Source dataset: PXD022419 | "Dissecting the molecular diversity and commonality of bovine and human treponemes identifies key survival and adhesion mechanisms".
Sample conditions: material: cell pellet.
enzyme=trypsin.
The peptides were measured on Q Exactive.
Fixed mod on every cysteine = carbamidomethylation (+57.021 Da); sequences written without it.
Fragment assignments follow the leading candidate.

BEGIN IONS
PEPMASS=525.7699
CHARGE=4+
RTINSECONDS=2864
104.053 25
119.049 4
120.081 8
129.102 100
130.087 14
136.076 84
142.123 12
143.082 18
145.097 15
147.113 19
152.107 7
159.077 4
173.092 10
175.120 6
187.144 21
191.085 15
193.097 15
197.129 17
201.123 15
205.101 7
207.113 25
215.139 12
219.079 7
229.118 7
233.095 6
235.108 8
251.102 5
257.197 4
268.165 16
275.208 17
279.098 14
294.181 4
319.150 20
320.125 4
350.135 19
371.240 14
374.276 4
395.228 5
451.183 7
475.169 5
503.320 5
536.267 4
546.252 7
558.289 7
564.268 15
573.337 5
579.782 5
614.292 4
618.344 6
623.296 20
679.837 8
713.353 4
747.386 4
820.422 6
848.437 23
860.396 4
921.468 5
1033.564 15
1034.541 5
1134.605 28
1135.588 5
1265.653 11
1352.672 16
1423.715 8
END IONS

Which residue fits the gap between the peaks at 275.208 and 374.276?
Difference 99.068, in line with valine (V) (residue mass 99.068).

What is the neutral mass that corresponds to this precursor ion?
The calculation (m/z − 1.00728) × 4 returns 2099.050 Da.

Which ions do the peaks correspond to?
147.113 y1 +K
275.208 y2 +K
374.276 y3 +V
503.320 y4 +E
618.344 y5 +D
747.386 y6 +E
848.437 y7 +T
1033.564 y9 +GK
1134.605 y10 +T
1265.653 y11 +M
1352.672 y12 +S
1423.715 y13 +A
215.139 b2 +LT
564.268 b5 +AYD
129.102 y1-18
130.087 y1-17
257.197 y2-18
197.129 b2-18
268.165 b3-18
546.252 b5-18
187.144 a2
145.097 int TA-28
159.077 int AS
173.092 int TA
191.085 int SM-28
201.123 int DI-28
205.101 int MT-28
207.113 int AY-28
219.079 int SM
229.118 int DI
233.095 int MT
235.108 int AY
251.102 int YD-28
279.098 int YD
320.125 int SMT
350.135 int AYD
451.183 int TAYD
475.169 int TEDE
104.053 immonium M
136.076 immonium Y

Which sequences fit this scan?
LTAYDIASMTGKTEDEVKK [99%]

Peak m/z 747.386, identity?
The ion at m/z 747.386 is y6, corresponding to the last 6 residues (EDEVKK), charge 1+.

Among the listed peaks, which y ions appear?
y1, y2, y3, y4, y5, y6, y7, y9, y10, y11, y12 and y13.

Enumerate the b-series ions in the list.
b2 and b5.